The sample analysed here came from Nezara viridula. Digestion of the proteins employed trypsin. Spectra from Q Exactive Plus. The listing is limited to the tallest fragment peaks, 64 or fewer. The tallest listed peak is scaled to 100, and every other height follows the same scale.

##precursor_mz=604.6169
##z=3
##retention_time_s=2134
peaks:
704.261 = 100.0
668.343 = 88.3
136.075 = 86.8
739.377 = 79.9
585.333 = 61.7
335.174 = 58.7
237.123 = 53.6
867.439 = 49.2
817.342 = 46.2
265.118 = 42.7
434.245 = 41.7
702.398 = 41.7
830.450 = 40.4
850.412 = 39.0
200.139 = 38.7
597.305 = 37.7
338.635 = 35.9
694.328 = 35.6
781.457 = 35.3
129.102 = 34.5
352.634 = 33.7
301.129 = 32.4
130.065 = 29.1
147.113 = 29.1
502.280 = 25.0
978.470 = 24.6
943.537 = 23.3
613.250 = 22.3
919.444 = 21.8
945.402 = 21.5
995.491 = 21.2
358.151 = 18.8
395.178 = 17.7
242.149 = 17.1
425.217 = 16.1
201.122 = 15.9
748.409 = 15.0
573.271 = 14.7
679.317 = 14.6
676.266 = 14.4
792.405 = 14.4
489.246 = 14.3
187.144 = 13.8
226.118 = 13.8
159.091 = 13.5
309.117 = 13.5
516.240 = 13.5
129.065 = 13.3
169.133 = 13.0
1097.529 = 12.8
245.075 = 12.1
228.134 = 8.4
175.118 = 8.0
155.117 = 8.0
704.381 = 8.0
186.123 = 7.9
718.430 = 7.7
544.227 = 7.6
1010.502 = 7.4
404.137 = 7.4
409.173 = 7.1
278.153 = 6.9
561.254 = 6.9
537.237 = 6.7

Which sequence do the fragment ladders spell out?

The precursor has m/z 604.6169 and charge 3+, which gives a neutral mass of 1810.829 Da.

Starting from water plus a proton (19.018), the y series reads from the C-terminus:
y1 147.113: +128.095 = K
y2 278.153: +131.040 = M
y3 335.174: +57.021 = G
y4 434.245: +99.071 = V
y5 597.305: +163.060 = Y
y6 668.343: +71.038 = A
y7 739.377: +71.034 = A
y8 867.439: +128.062 = Q
y9 995.491: +128.052 = Q
Between the last y ion and the whole peptide (MH+): 816.35 = a stretch of undetermined residues

Reading the b ions from the N-terminus, with a proton (1.007) as the start:
b2 301.129: +300.122 = a gap consistent with H + Y, or N + W
b3 358.151: +57.022 = G
b4 544.227: +186.076 = W
b5 704.261: +160.034 = C(+57.02)
b6 817.342: +113.081 = L/I
b7 945.402: +128.060 = Q

Partial sequence: <300.122>GWC[Carbamidomethyl]LQQAAYVGMK. L is written for L/I.

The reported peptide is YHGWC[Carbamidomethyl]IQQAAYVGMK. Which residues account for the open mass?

Gap 300.122 -> YH (300.122)
The whole peptide comes to 1810.828 Da, against 1810.829 measured.

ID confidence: high
Marked peaks: b5 = 704.261 | y6 = 668.343 | imm. Y = 136.075 | y7 = 739.377 | y3 = 335.174 | y8 = 867.439 | b6 = 817.342 | y4 = 434.245 | y8-NH3 = 850.412 | y5 = 597.305 | y1-H2O = 129.102 | b5(2+) = 352.634 | b2 = 301.129 | y1 = 147.113 | y9-NH3 = 978.470 | b7 = 945.402 | y9 = 995.491 | b3 = 358.151 | internal IQ = 242.149 | a5 = 676.266 | imm. W = 159.091 | b4 = 544.227 | internal GWC[Carbamidomethyl] = 404.137 | b6(2+) = 409.173 | y2 = 278.153 | b8(2+) = 537.237